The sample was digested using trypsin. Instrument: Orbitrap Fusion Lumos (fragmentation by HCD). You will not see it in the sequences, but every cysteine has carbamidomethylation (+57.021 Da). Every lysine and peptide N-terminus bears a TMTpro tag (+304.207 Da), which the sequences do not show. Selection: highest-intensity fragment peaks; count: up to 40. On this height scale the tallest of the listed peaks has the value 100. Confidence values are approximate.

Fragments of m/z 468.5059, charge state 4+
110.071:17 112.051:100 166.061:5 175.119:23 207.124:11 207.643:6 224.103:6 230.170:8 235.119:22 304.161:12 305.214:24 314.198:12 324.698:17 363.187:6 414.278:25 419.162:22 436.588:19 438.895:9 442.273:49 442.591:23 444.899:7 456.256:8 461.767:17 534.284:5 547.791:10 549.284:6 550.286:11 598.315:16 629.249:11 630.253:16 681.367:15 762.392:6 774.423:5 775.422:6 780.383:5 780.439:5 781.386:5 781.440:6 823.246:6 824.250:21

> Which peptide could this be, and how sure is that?
1) HPHTGDGKEER [0.99]

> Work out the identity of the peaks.
442.273 b1
414.278 a1
305.214 whole tag
175.119 y1
110.071 immonium H
461.767 y5++
598.315 y8++
304.161 y2
547.791 y7++
444.899 y9+++
775.422 b9-H2O++

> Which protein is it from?
Death-associated protein 1 (Dap, Q91XC8), residues 30 to 40.

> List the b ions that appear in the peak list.
b1.

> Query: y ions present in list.
y1, y2, y5, y7, y8 and y9.